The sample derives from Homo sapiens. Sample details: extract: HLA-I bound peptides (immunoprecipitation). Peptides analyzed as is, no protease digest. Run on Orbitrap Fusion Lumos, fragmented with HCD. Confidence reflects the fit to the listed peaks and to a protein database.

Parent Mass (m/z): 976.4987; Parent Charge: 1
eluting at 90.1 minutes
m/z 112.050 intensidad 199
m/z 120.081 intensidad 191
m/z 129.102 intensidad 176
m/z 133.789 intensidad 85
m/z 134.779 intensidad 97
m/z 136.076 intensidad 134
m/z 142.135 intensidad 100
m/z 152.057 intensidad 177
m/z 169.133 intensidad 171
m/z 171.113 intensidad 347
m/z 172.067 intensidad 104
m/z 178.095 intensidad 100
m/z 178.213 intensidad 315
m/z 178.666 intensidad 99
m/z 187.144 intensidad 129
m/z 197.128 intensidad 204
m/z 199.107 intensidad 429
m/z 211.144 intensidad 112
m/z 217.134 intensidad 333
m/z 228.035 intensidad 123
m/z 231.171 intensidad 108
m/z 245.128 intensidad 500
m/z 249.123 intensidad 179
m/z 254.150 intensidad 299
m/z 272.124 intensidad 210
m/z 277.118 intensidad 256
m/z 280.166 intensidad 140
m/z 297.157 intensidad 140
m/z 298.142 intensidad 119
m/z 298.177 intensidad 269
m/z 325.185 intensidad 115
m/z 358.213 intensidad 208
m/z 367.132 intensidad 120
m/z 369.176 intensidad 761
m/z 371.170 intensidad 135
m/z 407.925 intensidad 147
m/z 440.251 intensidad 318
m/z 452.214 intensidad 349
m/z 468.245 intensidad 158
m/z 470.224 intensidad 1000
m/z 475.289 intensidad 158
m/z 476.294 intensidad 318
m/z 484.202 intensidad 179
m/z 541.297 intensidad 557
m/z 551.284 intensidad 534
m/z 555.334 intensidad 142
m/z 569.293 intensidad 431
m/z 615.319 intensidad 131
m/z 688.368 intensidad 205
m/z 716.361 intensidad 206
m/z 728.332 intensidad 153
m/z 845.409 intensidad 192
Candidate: TPVGDVFEL
Reliability: very strong
Modifications: none
Molecular formula: C45H69N9O15
Calculated monoisotopic mass: 975.4913 Da
Mass error: +0.1 ppm
Matched intensity: 50%
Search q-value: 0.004
Order taken from the database: T1-P2, G4-D5
Identified fragments: 120.081 F immonium, 171.113 a(2), 199.107 b(2), 254.150 internal PVG, 272.124 internal VGD, 298.177 b(3), 369.176 internal PVGD, 452.214 b(5)-H2O, 468.245 internal PVGDV, 470.224 b(5), 541.297 a(6), 551.284 b(6)-H2O, 569.293 b(6), 688.368 a(7), 716.361 b(7), 845.409 b(8)